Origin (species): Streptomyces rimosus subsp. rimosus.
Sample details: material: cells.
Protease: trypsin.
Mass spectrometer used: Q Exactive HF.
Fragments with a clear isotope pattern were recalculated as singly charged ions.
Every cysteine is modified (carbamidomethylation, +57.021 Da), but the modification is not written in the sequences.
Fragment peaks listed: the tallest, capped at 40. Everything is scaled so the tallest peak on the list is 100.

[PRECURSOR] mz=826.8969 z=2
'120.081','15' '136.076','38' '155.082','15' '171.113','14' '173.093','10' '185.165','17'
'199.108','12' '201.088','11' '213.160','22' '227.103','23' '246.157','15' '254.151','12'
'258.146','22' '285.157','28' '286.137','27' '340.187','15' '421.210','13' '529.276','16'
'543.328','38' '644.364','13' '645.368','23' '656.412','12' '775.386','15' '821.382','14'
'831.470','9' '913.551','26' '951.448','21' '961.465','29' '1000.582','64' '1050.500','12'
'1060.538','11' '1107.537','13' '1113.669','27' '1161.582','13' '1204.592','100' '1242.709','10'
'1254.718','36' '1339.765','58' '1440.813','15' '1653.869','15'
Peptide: AESGFTVWAEELDAK - fairly confident, 90%
Modified residues: none
Elemental formula: C74H109N17O26
Monoisotopic mass: 1651.7730 Da
Share of listed intensity explained: 12%
Precursor neutral mass: 1651.779 Da
Residues the ladder does not order: A1-E2, S3-F5, A9-K15
Peak labels:
m/z 120.081: immonium F
m/z 173.093: a2+
m/z 201.088: b2+
m/z 775.386: y7+
m/z 961.465: y8+
m/z 1060.538: y9+
m/z 1161.582: y10+